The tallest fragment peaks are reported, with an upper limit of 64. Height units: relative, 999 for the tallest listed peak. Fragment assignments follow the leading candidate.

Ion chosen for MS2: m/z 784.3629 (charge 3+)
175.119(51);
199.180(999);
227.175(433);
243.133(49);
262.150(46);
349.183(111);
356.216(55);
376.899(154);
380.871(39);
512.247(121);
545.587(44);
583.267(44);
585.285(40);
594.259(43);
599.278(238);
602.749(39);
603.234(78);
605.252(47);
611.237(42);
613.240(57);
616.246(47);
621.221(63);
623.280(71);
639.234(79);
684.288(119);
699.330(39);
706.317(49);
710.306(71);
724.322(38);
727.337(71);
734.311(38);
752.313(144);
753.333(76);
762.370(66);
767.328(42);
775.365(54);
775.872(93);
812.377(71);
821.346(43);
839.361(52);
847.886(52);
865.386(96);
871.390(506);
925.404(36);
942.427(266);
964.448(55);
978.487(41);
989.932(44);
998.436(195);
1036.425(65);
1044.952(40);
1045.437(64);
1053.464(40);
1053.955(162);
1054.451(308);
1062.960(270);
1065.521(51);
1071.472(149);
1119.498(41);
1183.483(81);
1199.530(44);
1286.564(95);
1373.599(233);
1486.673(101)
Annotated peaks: y1 175.119 | y2 262.150 | y3 349.183 | y4 512.247 | y5 599.278 | y6 727.337 | y8 871.390 | y9 942.427 | y10 1071.472 | y11 1199.530 | y12 1286.564 | y13 1373.599 | y14 1486.673 | y15^2 812.377 | y16^2 847.886 | y19^2 998.436 | y20^2 1062.960 | y21^2 1119.498 | b2 227.175 | b3 356.216 | b9 978.487 | b10 1065.521 | y6-NH3 710.306 | y7-NH3 767.328 | y9-NH3 925.404 | y10-H2O 1053.464 | y10-NH3 1054.451 | y19-NH3^2 989.932 | y20-H2O^2 1053.955 | b15-H2O^2 775.365 | a2 199.180 | internal LE 243.133 | b15-H2O^2 13C 775.872
Best hit: LLEGEDAHLSSQQ(+0.98)ASGQSYSSR, probability 0.95
Formula: C96H151N29O40
Matched intensity: 73%
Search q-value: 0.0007
Protein match: Keratin, type I cytoskeletal 16 (KRT16, P08779)
Taxon: Homo sapiens

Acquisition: In terms of species, the sample is from Arabidopsis thaliana. Sample details: material: seedling nuclei; time: 10 days old; genotype: DEK3 T313A-GFP (phospho-null); treatment: GFP immunoprecipitation; extract: anti-GFP pull-down of cross-linked nuclear extract. The proteins underwent trypsin digestion. Setup: Q Exactive, HCD.